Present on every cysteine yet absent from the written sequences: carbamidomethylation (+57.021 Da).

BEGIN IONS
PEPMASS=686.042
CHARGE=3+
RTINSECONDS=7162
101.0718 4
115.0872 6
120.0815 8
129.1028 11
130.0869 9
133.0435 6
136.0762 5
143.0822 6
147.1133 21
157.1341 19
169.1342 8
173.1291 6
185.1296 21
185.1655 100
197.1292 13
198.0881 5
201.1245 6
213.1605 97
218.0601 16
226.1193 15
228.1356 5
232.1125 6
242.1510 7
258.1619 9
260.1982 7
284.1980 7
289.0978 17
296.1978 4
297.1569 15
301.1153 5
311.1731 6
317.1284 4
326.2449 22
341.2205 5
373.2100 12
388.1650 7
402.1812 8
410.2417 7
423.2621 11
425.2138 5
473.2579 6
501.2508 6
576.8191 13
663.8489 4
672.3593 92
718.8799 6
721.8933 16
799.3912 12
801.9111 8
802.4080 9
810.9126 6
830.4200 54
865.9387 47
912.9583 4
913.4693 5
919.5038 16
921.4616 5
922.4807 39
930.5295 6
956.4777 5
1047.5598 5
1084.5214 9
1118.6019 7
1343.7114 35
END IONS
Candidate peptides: {"IVLAGCVPQAQPRQDYLK": "99%"}
Mods: only the fixed ones | Elemental formula: C91H150N26O26S | From protein: Threonylcarbamoyladenosine tRNA methylthiotransferase (CDKAL1, Q5VV42) | Residues: 133-150 | Precursor neutral mass: 2055.104 Da | Order not fixed by the main ion series: I1-V2, P8-Q9, P12-D15
Assignments: Imm-Q 101.07, y_1-18 129.10, y_1-17 130.09, Imm-C(cam) 133.04, Imm-Y 136.08, y_1 147.11, int. LA-28 157.13, int. VP-28 169.13, int. LA 185.13, a_2 185.17, int. VP 197.13, b_2 213.16, int. GC 218.06, int. PQ 226.12, int. LAG 242.15, y_2 260.20, int. VLA 284.20, int. AGC 289.10, int. PQA 297.16, int. GCV 317.13, b_3 326.24, int. VLAG 341.22, int. AGCV 388.17, int. LAGC 402.18, y_3 423.26, int. PQAQ 425.21, y_11-17^2 663.85, y_11^2 672.36, y_12^2 721.89, y_13^2 801.91, y_13^2 isotope 802.41, y_14^2 830.42, y_15^2 865.94, y_16-18^2 913.47, y_7 919.50, y_16^2 922.48, y_8 1047.56, y_9 1118.60, y_11 1343.71

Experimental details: organism=Homo sapiens. Sample conditions: material: colorectal tissue, microdissected cells (FFPE); clinical group: cancer. Proteins were cut into peptides with trypsin. Fragmentation was carried out by HCD.